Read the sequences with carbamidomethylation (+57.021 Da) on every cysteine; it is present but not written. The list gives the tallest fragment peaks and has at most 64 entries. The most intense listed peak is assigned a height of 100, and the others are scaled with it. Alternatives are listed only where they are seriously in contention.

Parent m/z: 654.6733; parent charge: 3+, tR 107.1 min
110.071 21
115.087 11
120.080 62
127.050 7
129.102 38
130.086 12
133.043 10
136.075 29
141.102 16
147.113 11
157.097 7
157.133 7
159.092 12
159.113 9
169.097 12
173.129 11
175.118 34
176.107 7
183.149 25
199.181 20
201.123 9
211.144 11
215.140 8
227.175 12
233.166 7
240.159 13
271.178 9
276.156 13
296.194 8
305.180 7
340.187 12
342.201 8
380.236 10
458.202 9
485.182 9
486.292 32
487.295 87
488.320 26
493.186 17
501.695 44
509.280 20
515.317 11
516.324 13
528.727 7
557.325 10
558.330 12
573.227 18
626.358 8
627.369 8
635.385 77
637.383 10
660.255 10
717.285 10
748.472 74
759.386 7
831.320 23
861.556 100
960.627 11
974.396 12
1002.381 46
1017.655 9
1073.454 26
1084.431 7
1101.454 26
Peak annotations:
- 861.556: y7
- 635.385: y5
- 748.472: y6
- 120.080: imm F
- 1002.381: b10
- 501.695: b10^2
- 129.102: internal GV-CO
- 175.118: y1
- 1101.454: b11
- 488.320: y4
- 1073.454: a11
- 831.320: b8
- 199.181: internal IL-CO
- 573.227: b5
- 493.186: b10-NH3^2
- 974.396: a10
- 227.175: internal IL
- 960.627: y8
- 173.129: internal SI-CO
- 660.255: b6
- 717.285: b7
- 201.123: internal SI
- 458.202: b4
- 271.178: y2-NH3
- 1017.655: y9
- 157.097: internal GV
- 1084.431: b11-NH3
Peptide matches:
* ARDDDSGNNGVILFSILR (prob. 0.99)
PTMs: none; Intensity explained: 59%; Bond coverage: 12 of 17; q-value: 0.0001; From protein: Cadherin-related family member 2 (CDHR2, Q9BYE9); Location: 953-970; Residues whose order the peaks leave open: A1-D4, S15-L17

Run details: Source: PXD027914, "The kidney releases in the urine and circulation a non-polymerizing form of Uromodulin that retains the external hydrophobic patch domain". Organism(s): Homo sapiens. Sample conditions: material: urine; method: Orbitrap Exploris 480, FAIMS 3 compensation voltages, 180 min gradient. The proteins underwent trypsin digestion. Precursor fragmentation: HCD.